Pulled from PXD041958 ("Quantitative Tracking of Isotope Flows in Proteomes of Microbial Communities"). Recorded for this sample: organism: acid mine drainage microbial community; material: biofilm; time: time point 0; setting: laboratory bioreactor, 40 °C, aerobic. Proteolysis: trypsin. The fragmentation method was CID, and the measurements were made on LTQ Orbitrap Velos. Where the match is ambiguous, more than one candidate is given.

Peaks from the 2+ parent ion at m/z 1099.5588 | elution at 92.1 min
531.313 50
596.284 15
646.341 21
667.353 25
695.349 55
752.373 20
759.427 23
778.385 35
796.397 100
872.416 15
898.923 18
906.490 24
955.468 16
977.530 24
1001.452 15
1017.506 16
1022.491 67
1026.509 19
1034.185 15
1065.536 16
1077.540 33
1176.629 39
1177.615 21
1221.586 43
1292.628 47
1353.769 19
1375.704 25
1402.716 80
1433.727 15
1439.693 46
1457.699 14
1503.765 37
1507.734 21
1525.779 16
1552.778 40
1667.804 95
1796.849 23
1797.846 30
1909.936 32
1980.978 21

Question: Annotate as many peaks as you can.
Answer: 796.397 [b6]; 1667.804 [b14]; 1402.716 [y13]; 1022.491 [b8]; 695.349 [b5]; 531.313 [y5]; 1292.628 [b11]; 1439.693 [b12]; 1221.586 [b10]; 1552.778 [b13]; 1176.629 [y11]; 1503.765 [y14]; 778.385 [b6-H2O]; 1909.936 [b16]; 1797.846 [b15 M+1]; 667.353 [a5]; 906.490 [y8]; 977.530 [y9]; 759.427 [y7]; 1796.849 [b15]; 1980.978 [b17]; 646.341 [y6]; 1026.509 [b18 2+]; 898.923 [b15 2+]; 955.468 [b16 2+]; 1017.506 [b18-H2O 2+]; 596.284 [b4]

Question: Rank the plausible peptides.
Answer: FREYVTPEAQAFLDEIAAK
P(correct): 0.99

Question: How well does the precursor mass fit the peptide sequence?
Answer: By calculation the m/z is 1099.5600, which means an error of -1.1 ppm.

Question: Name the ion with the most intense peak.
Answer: At m/z 796.397 the ion is b6, which denotes the first 6 residues (FREYVT), charge 1+.